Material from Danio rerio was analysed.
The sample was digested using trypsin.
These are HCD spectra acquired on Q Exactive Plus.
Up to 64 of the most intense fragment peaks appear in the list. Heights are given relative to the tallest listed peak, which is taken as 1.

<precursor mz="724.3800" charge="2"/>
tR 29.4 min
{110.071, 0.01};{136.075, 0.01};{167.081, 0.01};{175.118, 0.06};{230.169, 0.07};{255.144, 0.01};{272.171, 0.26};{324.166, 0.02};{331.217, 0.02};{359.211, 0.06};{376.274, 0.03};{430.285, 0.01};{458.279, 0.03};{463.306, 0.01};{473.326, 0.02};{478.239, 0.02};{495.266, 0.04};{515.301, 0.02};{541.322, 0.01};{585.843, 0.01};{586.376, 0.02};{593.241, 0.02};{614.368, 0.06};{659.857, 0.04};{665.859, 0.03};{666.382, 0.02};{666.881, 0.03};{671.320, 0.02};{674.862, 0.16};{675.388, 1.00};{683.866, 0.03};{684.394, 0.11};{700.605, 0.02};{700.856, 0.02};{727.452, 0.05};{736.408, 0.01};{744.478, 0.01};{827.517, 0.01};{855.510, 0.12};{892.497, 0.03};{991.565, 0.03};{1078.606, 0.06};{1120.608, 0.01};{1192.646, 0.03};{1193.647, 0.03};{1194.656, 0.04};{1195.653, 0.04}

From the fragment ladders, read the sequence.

At charge 2+, a precursor m/z of 724.3800 gives a neutral mass of 1446.745 Da.

For the y series, read from the C-terminus and start from water plus a proton (19.018):
y1 175.118: +156.100 = R
y2 272.171: +97.053 = P
y 593.241: +321.070 = an unassigned stretch
Subtract the last y ion from the whole peptide (MH+): 854.51 = an unassigned stretch

In the b series, reading runs from the N-terminus and begins at a proton (1.007):
b1 359.211: +358.204 = E with the terminal +229.16
b2 458.279: +99.068 = V
b3 515.301: +57.022 = G
b4 614.368: +99.067 = V
b5 727.452: +113.084 = L/I
b6 855.510: +128.058 = Q

From these steps alone: (tmt)-EVGVLQ{321.070}PR. I and L are not distinguished.

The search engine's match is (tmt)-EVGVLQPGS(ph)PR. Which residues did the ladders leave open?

321.070: PGS(ph), 321.073 by calculation
The whole peptide comes to 1446.743 Da, against 1446.745 measured.

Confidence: 0.99
Identified fragments:
675.388	precursor-H3PO4²⁺
272.171	y2
855.510	b6
230.169	whole tag
359.211	b1
175.118	y1
1078.606	b9-H3PO4
614.368	b4
727.452	b5
495.266	y5-H3PO4
458.279	b2
892.497	y9-H3PO4
991.565	b8-H2O
515.301	b3
331.217	a1
593.241	y5
586.376	a4
255.144	y2-NH3
736.408	y7-H3PO4
430.285	a2
827.517	a6